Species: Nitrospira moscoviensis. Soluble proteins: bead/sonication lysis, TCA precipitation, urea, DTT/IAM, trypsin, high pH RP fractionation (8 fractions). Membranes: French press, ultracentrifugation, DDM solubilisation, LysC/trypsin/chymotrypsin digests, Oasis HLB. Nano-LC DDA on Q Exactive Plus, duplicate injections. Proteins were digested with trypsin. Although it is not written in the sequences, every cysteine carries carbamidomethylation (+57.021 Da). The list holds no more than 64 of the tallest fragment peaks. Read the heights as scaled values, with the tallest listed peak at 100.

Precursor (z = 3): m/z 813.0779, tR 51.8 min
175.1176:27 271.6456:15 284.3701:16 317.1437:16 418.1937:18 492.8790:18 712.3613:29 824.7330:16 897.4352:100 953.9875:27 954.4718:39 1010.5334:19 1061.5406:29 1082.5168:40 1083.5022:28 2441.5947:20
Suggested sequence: TSQTLIPTLREDPGEAETVSHR (very likely)
Monoisotopic mass: 2436.2245 Da
Intensity explained: 60%
Backbone bonds with an ion: 6 of 21
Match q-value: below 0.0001
Protein match: Proline--tRNA ligase (proS, A0A0K2GAC6)
Matched peaks:
175.1176 27 y1
271.6456 15 unassigned
284.3701 16 unassigned
317.1437 16 b3
418.1937 18 b4
492.8790 18 unassigned
712.3613 29 internal PTLRED
824.7330 16 unassigned
897.4352 100 y16++
953.9875 27 y17++
954.4718 39 unassigned
1010.5334 19 y18++
1061.5406 29 unassigned
1082.5168 40 y10
1083.5022 28 unassigned
2441.5947 20 unassigned